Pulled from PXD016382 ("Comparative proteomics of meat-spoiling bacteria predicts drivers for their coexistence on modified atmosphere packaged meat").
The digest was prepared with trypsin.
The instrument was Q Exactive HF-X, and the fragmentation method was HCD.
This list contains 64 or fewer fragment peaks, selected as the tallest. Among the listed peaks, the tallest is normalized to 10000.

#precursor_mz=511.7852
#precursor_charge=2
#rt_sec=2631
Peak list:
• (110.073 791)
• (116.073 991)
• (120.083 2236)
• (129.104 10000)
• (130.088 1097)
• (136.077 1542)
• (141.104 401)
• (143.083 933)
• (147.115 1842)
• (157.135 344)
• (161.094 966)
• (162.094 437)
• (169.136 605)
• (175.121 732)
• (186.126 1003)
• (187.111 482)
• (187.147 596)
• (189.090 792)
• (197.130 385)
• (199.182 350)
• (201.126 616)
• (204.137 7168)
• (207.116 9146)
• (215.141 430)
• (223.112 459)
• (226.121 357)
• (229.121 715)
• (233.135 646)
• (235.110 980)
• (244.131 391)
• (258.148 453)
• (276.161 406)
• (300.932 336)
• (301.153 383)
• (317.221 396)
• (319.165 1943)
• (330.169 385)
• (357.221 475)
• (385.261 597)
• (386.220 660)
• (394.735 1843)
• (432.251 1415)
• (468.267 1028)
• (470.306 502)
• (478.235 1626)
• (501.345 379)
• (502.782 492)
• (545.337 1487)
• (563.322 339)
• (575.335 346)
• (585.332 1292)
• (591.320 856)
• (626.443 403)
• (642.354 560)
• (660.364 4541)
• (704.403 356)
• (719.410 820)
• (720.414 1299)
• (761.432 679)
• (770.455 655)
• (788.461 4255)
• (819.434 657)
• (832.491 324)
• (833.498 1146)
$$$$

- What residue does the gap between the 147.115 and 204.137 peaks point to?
  Spacing 57.022 -> glycine (G), residue mass 57.021.

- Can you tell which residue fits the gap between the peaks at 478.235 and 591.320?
  Observed 113.085, residue mass 113.084, matched to leucine or isoleucine (L/I).

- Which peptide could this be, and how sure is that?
  SFKDILDGK - high, 99%

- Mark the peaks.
  y1 147.115
y2 204.137
y3 319.165
y4 432.251
y5 545.337
y6 660.364
y7 788.461
y7(2+) 394.735
y8(2+) 468.267
b2 235.110
b4 478.235
b5 591.320
b6 704.403
b7 819.434
y1-H2O 129.104
y1-NH3 130.088
y2-H2O 186.126
y2-NH3 187.111
y3-H2O 301.153
y6-H2O 642.354
y7-H2O 770.455
y7-NH3(2+) 386.220
a2 207.116
a5 563.322
parent-H2O(2+) 502.782
internal DI-CO 201.126
internal DI 229.121
internal KD 244.131
internal KDIL 470.306
imm. F 120.083

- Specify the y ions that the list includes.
  y1, y2, y3, y4, y5, y6, y7 and y8.

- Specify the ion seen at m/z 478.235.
  The peak at m/z 478.235 is the ion b4, which here means the first 4 residues (SFKD), charge 1+.

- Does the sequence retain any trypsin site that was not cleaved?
  1, located after K3.

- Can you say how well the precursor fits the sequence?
  Error +11.2 ppm vs. calculated m/z 511.7795.